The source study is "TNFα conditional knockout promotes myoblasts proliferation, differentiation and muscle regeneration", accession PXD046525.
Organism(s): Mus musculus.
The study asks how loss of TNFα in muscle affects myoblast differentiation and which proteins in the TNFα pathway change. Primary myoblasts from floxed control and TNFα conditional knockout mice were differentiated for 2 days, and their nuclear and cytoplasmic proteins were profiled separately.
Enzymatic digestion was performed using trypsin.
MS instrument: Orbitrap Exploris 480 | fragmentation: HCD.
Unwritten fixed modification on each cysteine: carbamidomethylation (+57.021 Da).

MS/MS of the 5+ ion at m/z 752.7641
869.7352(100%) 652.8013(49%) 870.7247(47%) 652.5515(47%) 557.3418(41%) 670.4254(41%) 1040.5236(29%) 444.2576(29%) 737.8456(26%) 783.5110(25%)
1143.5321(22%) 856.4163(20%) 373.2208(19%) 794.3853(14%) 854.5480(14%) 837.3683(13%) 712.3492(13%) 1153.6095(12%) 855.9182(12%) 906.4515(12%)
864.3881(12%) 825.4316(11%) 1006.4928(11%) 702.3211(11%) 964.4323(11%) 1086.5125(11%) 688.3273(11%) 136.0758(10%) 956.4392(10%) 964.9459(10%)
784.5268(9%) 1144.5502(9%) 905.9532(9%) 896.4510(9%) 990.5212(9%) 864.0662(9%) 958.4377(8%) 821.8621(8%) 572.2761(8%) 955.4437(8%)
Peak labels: 821.86 y13++, 964.43 y15++, 837.37 y20+++, 869.74 y21+++, 955.44 y24+++, 712.35 b5, 825.43 b6, 1040.52 b9, 1153.61 b10, 136.08 imm Y
Peptide candidates:
#1 KYFLCLASGIPCVSHVWVHDSCHANQLQNYR (prob. 0.90)
Chemical formula: C166H247N49O46S3; Calculated mass: 3758.7657 Da; Precursor mass error: +4.9 ppm; Explained intensity: 28%; Bond coverage: 8 of 30; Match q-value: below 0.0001; Measured neutral mass: 3758.784 Da; Order taken from the database: K1-C5, S8-G9, C12-V16, W17-V18, H19-R31
Another precursor seems to contribute: IDRIEESDQGPYAIILAPTR (3+, m/z 753.07): 373.22 y3, 444.26 y4, 557.34 y5, 670.43 y6, 783.51 y7, 854.55 y8, 1086.51 b9, 1143.53 b10